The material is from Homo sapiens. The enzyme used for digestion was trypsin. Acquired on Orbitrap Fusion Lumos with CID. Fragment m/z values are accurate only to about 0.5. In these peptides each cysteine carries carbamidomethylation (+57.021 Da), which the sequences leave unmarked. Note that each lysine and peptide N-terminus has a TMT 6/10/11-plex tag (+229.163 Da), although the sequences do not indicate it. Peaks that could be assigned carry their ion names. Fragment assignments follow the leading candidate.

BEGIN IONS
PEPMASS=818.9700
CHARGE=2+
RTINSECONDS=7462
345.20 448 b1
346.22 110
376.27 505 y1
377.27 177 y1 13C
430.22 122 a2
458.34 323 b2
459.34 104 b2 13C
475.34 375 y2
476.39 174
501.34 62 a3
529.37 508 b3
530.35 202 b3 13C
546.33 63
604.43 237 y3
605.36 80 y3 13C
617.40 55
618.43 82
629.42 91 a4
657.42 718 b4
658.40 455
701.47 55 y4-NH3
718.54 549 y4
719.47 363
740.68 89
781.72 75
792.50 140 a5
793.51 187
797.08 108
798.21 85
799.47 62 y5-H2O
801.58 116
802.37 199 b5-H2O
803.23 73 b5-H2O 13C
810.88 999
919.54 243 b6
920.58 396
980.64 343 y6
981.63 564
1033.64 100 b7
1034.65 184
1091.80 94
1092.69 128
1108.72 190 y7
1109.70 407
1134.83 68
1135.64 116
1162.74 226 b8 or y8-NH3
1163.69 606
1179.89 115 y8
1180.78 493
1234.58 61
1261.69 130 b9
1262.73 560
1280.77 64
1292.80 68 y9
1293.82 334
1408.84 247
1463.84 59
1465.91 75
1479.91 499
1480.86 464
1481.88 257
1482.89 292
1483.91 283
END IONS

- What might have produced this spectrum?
  DLAQYVNEVK - 99%

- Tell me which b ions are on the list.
  b1, b2, b3, b4, b6, b7 and b9.

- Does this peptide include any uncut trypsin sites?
  None present.